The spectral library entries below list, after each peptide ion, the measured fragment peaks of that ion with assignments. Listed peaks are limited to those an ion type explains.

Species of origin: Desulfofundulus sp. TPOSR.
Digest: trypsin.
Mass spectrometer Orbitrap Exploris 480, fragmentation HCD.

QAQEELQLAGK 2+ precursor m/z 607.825
- 101.07=33 = a1
- 129.10=19 = y1-H2O
- 147.11=10 = y1
- 172.11=19 = a2
- 182.09=16 = b2-H2O
- 183.08=13 = b2-NH3
- 186.12=10 = y2-H2O
- 200.10=23 = b2
- 204.14=44 = y2
- 242.15=6 = int. LQ
- 258.11=8 = int. QE
- 275.17=40 = y3
- 311.14=32 = b3-NH3
- 328.16=7 = b3
- 388.26=27 = y4
- 440.18=14 = b4-NH3
- 499.28=23 = y9-H2O²⁺
- 568.24=9 = b5-H2O
- 569.22=15 = b5-NH3
- 598.82=100 = p-H2O²⁺
- 629.40=32 = y6
- 681.32=8 = b6-H2O
- 682.31=8 = b6-NH3
- 758.44=32 = y7
- 809.38=20 = b7-H2O
- 810.37=7 = b7-NH3
- 869.47=9 = y8-H2O
- 887.49=40 = y8
- 922.47=9 = b8-H2O
- 993.51=7 = b9-H2O
- 998.53=13 = y9-NH3
- 1015.55=24 = y9
- 1086.58=9 = y10
Certainty: confident